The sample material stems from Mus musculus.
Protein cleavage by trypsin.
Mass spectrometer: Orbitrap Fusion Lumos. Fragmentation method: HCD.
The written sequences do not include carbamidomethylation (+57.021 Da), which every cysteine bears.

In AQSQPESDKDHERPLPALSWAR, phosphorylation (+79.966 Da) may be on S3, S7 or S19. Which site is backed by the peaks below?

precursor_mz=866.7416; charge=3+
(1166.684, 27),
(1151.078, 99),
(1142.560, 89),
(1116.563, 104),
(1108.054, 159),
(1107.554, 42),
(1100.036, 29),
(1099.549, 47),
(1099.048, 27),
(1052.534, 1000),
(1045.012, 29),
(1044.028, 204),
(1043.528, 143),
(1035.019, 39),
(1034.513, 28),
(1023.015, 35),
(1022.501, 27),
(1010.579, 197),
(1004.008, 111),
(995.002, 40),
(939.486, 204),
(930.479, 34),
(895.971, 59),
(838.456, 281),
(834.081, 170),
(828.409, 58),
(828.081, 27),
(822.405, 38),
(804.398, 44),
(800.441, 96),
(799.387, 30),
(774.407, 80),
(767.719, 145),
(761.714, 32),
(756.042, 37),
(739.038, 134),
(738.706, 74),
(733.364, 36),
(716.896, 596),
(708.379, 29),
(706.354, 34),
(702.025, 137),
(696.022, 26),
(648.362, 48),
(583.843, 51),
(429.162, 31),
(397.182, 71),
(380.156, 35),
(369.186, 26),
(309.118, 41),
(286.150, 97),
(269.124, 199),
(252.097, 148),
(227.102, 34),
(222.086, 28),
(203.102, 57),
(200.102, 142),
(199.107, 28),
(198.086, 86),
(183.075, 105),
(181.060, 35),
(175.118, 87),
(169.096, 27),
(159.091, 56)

Localized to S3: AQS[Phospho]QPESDKDHERPLPALSWAR. Modification at S3 explains y16^2 at 939.486, y17^2 at 1004.008 and y18^2 at 1052.534; modification at S7 does not. The observation of y12^2 at 716.896, y14^2 at 838.456 and y18^2 at 1052.534 is consistent with S3 and inconsistent with S19.

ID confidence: 98%
Matched peaks: [(159.09, "Imm-W"), (169.10, "internal PA"), (175.12, "y1"), (183.08, "b2-NH3"), (199.11, "internal PE-CO"), (200.10, "b2"), (227.10, "internal PE"), (269.12, "b3-H3PO4"), (286.15, "internal ER"), (397.18, "b4-H3PO4"), (429.16, "internal PESD"), (583.84, "y10^2"), (648.36, "y11^2"), (708.38, "y12-NH3^2"), (716.90, "y12^2"), (774.41, "y13^2"), (800.44, "y7"), (834.08, "parent-H3PO4^3"), (838.46, "y14^2"), (895.97, "y15^2"), (930.48, "y16-H2O^2"), (939.49, "y16^2"), (995.00, "y17-H2O^2"), (1004.01, "y17^2"), (1010.58, "y9"), (1043.53, "y18-H2O^2"), (1044.03, "y18-NH3^2"), (1052.53, "y18^2"), (1107.55, "y19-H2O^2"), (1108.05, "y19-NH3^2"), (1116.56, "y19^2"), (1151.08, "y20-H3PO4^2"), (1166.68, "y10")]